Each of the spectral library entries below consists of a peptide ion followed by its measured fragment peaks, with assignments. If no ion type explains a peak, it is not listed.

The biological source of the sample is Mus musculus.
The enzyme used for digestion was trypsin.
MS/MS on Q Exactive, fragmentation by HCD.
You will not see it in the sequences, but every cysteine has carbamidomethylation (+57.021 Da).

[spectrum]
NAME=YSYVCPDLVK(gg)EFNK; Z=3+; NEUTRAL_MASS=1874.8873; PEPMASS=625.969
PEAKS
129.10 : 385 "y1-H2O"
133.04 : 102 "imm C(cam)"
136.08 : 1000 "imm Y"
147.11 : 42 "y1"
213.09 : 32 "int PD"
223.11 : 267 "a2"
251.10 : 188 "b2"
260.11 : 47 "int VC"
261.16 : 34 "y2"
326.17 : 41 "int PDL"
350.17 : 36 "int SYV"
373.12 : 92 "int CPD"
396.15 : 91 "b3-H2O"
408.22 : 31 "y3"
414.17 : 28 "b3"
423.17 : 39 "int YVC"
486.20 : 28 "int CPDL"
537.27 : 123 "y4"
602.32 : 120 "y9(2+)"
682.34 : 91 "y10(2+)"
779.40 : 245 "y5"
878.47 : 126 "y6"
1203.64 : 265 "y9"
1363.67 : 38 "y10"
How sure: 0.99

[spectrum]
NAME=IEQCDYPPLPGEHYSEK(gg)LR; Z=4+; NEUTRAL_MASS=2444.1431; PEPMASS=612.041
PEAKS
175.12 : 104 "y1"
183.15 : 114 "int PL-CO"
211.14 : 38 "int PL"
215.14 : 37 "a2"
249.10 : 22 "int EH-H2O"
267.11 : 23 "int EH"
284.12 : 30 "int PGE"
308.20 : 39 "int PPL"
371.19 : 37 "b3"
404.12 : 75 "int QCD"
421.18 : 70 "int PGEH"
439.13 : 35 "int CDY"
443.89 : 34 "y10(3+)"
523.77 : 32 "y7(2+)"
524.27 : 36 "y7(2+) M+1"
546.29 : 133 "y13(3+)"
646.25 : 175 "b5"
656.33 : 44 "y10-H2O(2+)"
665.33 : 1000 "y10(2+)"
721.87 : 76 "y11(2+)"
746.41 : 152 "y5"
770.40 : 217 "y12(2+)"
809.31 : 183 "b6"
818.92 : 336 "y13(2+)"
909.47 : 162 "y6"
1046.54 : 74 "y7"
1329.65 : 101 "y10"
How sure: 0.99

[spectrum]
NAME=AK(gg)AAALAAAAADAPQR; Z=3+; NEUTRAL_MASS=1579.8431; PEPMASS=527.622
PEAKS
112.09 : 17 "imm R-NH3"
115.09 : 206 "int AA-CO"
141.10 : 50 "int AP-CO"
143.08 : 344 "int AA"
157.13 : 17 "int AL-CO"
158.09 : 14 "y1-NH3"
159.08 : 15 "int AD-CO"
169.10 : 57 "int AP"
175.12 : 247 "y1"
185.13 : 20 "int AL"
187.07 : 47 "int AD"
198.12 : 16 "int PQ-CO"
200.62 : 26 "y3(2+)"
214.12 : 162 "int AAA"
226.12 : 58 "int PQ"
256.17 : 20 "int AAL"
258.11 : 73 "int AAD"
285.16 : 51 "int AAAA"
303.18 : 15 "y2"
312.18 : 16 "b6-NH3(2+)"
314.18 : 29 "b2"
320.69 : 84 "b6(2+)"
327.20 : 22 "int AAAL"
329.15 : 27 "int AAAD"
356.21 : 559 "b7(2+)"
383.20 : 168 "y3-NH3"
385.22 : 109 "b3"
391.73 : 610 "b8(2+)"
400.23 : 393 "y3"
427.25 : 180 "b9(2+)"
454.24 : 23 "y4-NH3"
462.76 : 21 "b10(2+)"
471.27 : 1000 "y4"
569.26 : 23 "y5-NH3"
586.29 : 722 "y5"
640.38 : 493 "b6"
657.33 : 751 "y6"
693.41 : 20 "b7-H2O"
711.42 : 743 "b7"
728.37 : 643 "y7"
782.45 : 393 "b8"
799.41 : 287 "y8"
853.49 : 102 "b9"
870.44 : 112 "y9"
941.48 : 24 "y10"
How sure: 0.98